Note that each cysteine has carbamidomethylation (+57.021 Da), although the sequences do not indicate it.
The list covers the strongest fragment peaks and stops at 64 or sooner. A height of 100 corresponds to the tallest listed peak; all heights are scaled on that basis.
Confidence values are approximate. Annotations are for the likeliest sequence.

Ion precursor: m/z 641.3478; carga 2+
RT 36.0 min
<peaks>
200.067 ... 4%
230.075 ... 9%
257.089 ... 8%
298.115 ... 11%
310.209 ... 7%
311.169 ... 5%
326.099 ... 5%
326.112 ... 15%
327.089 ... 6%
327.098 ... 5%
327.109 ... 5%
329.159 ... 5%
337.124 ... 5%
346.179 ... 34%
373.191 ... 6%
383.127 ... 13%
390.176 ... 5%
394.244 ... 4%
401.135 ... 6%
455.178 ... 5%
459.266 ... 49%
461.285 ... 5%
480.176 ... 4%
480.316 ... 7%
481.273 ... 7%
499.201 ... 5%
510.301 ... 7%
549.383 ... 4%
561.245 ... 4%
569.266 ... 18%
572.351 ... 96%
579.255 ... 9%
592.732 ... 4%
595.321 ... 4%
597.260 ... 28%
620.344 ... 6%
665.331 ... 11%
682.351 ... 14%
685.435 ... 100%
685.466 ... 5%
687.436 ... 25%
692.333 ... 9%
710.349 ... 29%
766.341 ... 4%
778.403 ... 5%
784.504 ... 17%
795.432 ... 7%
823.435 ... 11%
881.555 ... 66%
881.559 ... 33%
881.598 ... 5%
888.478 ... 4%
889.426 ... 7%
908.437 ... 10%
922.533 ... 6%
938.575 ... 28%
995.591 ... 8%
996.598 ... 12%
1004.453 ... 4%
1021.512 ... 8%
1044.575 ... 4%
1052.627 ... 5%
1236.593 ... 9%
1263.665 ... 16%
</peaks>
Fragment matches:
b3	230.075
internal GGPV	311.169
b5-H2O	326.112
y3-NH3	329.159
y3	346.179
b6-H2O	383.127
b6	401.135
y4	459.266
y9-NH3^2	461.285
b7-H2O	480.176
a8	569.266
y5	572.351
b8-H2O	579.255
b8	597.260
a9	682.351
y6	685.435
b9-H2O	692.333
b9	710.349
y7	784.504
a10	795.432
b10	823.435
y8	881.555
y9	938.575
y10	995.591
y11	1052.627
ID: DGGGGGPVLLINGR
Probability: 0.99
Mass error: -2.1 ppm | Matched intensity: 67% | Observed mass: 1280.681 Da | Residues whose order the peaks leave open: D1-G3, N12-R14

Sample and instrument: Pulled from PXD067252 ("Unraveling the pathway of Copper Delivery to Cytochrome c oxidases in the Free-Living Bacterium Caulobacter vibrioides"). Species of origin: Caulobacter vibrioides NA1000. The sample: strain: NA1000; material: whole cells. For digestion, trypsin was used. Data were collected on timsTOF Pro.